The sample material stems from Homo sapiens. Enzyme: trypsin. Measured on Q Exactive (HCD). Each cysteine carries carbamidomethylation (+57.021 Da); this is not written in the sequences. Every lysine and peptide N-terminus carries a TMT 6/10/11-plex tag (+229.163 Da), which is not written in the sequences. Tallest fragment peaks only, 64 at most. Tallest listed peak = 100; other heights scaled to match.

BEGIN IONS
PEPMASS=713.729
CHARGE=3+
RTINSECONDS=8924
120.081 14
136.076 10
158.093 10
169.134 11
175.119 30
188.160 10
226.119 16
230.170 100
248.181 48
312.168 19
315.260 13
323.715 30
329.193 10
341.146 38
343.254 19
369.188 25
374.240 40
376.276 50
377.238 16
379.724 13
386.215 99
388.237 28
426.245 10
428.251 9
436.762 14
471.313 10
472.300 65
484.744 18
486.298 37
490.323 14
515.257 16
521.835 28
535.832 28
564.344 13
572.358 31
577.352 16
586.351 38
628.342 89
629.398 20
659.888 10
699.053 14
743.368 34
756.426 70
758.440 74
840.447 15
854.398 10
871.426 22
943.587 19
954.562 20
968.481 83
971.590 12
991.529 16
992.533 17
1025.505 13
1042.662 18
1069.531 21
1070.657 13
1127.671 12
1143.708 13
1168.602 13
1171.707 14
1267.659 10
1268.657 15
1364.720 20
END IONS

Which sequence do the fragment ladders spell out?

The precursor ion at m/z 713.729 carries charge 3+, so its neutral mass is 2138.165 Da.

y ions in order from the C-terminus, measured from water plus a proton (19.018):
y1 175.119: +156.101 = R
y3 329.193: +154.074 = maybe G + P; order not shown
y4 386.215: +57.022 = G
y5 515.257: +129.042 = E
y6 628.342: +113.085 = L/I
y7 743.368: +115.026 = D
y8 871.426: +128.058 = Q
y9 968.481: +97.055 = P
y10 1069.531: +101.050 = T
y11 1168.602: +99.071 = V
y12 1267.659: +99.057 = V
y13 1364.720: +97.061 = P
Delta (MH+ - last y): 774.45 = an unassigned stretch

Reading from the N-terminal end, the b series starts at a proton (1.007):
b1 377.238: +376.231 = F with the terminal +229.16
b2 490.323: +113.085 = L/I
b 971.590: +481.267 = an unassigned stretch
b 1070.657: +99.067 = V
b 1171.707: +101.050 = T

Across the two ladders, b 490.323 to the complement of y 1364.720: 285.14 = maybe E + R, or V + W; order not shown

So far the sequence reads FL<285.14>PVVTPQDLEG<154.074>R, with masses in place of the unread parts. Any L could be I.

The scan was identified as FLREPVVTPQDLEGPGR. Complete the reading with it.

RE accounts for the 285.14 gap (calc. 285.144).
PG accounts for the 154.074 gap (calc. 154.074).
Calculated mass 2138.169 Da; observed 2138.165 Da.

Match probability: 99%
Fragment ions:
m/z 120.081: F immonium
m/z 158.093: y1-NH3
m/z 175.119: y1
m/z 226.119: int PQ
m/z 230.170: whole tag
m/z 312.168: y3-NH3
m/z 323.715: b3 2+
m/z 329.193: y3
m/z 341.146: int PQD
m/z 369.188: y4-NH3
m/z 377.238: b1
m/z 379.724: b4-NH3 2+
m/z 386.215: y4
m/z 388.237: b4 2+
m/z 428.251: b5-NH3 2+
m/z 436.762: b5 2+
m/z 484.744: y9 2+
m/z 486.298: b6 2+
m/z 490.323: b2
m/z 515.257: y5
m/z 535.832: b7 2+
m/z 577.352: b8-H2O 2+
m/z 586.351: b8 2+
m/z 628.342: y6
m/z 629.398: b3-NH3
m/z 743.368: y7
m/z 756.426: b11 2+
m/z 758.440: b4-NH3
m/z 854.398: y8-NH3
m/z 871.426: y8
m/z 943.587: a6
m/z 954.562: b6-NH3
m/z 968.481: y9
m/z 971.590: b6
m/z 1042.662: a7
m/z 1069.531: y10
m/z 1070.657: b7
m/z 1143.708: a8
m/z 1168.602: y11
m/z 1171.707: b8
m/z 1267.659: y12
m/z 1268.657: y12 isotope
m/z 1364.720: y13